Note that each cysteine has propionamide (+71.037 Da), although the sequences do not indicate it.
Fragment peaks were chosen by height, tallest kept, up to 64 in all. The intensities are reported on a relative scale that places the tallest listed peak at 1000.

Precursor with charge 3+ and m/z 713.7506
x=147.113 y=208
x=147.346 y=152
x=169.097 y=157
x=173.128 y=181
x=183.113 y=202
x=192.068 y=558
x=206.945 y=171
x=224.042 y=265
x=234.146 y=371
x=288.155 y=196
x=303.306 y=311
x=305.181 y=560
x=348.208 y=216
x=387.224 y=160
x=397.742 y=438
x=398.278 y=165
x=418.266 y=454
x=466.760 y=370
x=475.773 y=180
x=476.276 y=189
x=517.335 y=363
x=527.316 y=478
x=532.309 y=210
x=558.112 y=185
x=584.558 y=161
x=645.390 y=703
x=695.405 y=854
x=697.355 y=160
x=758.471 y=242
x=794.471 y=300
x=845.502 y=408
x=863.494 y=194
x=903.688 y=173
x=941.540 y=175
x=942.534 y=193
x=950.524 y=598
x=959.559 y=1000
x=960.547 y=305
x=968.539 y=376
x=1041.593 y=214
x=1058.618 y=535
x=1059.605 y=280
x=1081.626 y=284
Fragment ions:
y1	147.113
PA internal	169.097
y2	234.146
y3-NH3	288.155
y3	305.181
b7++	348.208
VSSI internal	387.224
b8++	397.742
b4	398.278
y4	418.266
b10-H2O++	475.773
b10-H2O++ iso1	476.276
y5	517.335
b5	527.316
b11-H2O++	532.309
y6	645.390
b7	695.405
y7	758.471
b8	794.471
y8	845.502
b9-H2O	863.494
y9-H2O	941.540
y9-NH3	942.534
b10-H2O	950.524
y9	959.559
b10	968.539
y10-NH3	1041.593
y10	1058.618
b11	1081.626
Possible sequences:
* VAKVEPAVSSIVNSIQVLASK, probability 99%
Mods: none; Chemical formula: C95H167N25O30; Monoisotopic mass: 2138.2311 Da; Bond coverage: 15 of 20; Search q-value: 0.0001; Protein's organism: Mus musculus; Neutral mass: 2138.230 Da

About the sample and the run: Organism(s): Mus musculus. The study asks which proteins preferentially bind active ARHGAP36 isoform 2, a Gli-activating GAP-like protein. NIH-3T3 fibroblasts were retrovirally transduced with LAP-tagged wild-type or inactive L317P mutant ARHGAP36, and interactors were isolated by tandem affinity purification and compared by spectral counting. Recorded for this sample: strain: NIH-3T3; material: fibroblast cells; treatment: retroviral transduction of ARHGAP36-LAP; time: 24 hours after transduction; medium: DMEM with 10% calf serum; extract: LAP tandem affinity purification (anti-GFP and S-protein beads), on-bead digest. Digestion protease: trypsin.